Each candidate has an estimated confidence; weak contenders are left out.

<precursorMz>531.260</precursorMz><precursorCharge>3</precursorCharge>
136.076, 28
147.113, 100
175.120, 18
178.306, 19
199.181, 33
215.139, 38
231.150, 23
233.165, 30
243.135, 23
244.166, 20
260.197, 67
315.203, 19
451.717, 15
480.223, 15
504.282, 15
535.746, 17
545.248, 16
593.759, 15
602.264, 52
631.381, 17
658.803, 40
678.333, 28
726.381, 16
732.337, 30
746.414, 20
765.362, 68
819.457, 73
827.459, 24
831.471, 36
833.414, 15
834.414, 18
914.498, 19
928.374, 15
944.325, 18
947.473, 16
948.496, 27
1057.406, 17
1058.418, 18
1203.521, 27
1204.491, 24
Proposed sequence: KFIDEGHSSSDEIK
Confidence in the match: almost certain, 99%
Modifications: none
Bond coverage: 10 of 13
Neutral mass: 1590.758 Da
Order not fixed by the main ion series: I3-D4, S9-D11
Peak identities:
136.076, 28 unassigned
147.113, 100 y1
175.120, 18 unassigned
178.306, 19 unassigned
199.181, 33 unassigned
215.139, 38 EI-CO internal
231.150, 23 unassigned
233.165, 30 unassigned
243.135, 23 EI internal
244.166, 20 unassigned
260.197, 67 y2
315.203, 19 unassigned
451.717, 15 y8²⁺
480.223, 15 y9²⁺
504.282, 15 b4
535.746, 17 b10-H2O²⁺
545.248, 16 unassigned
593.759, 15 b11-NH3²⁺
602.264, 52 b11²⁺
631.381, 17 unassigned
658.803, 40 y12²⁺
678.333, 28 y6
726.381, 16 unassigned
732.337, 30 y13²⁺
746.414, 20 unassigned
765.362, 68 y7
819.457, 73 unassigned
827.459, 24 unassigned
831.471, 36 unassigned
833.414, 15 unassigned
834.414, 18 unassigned
914.498, 19 unassigned
928.374, 15 unassigned
944.325, 18 unassigned
947.473, 16 unassigned
948.496, 27 unassigned
1057.406, 17 unassigned
1058.418, 18 unassigned
1203.521, 27 b11
1204.491, 24 unassigned

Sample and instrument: The sample: organism: Pseudodiploria clivosa; material: coral nubbin (tissue with skeleton). Proteins were digested with trypsin. Data were collected on Orbitrap Fusion Lumos.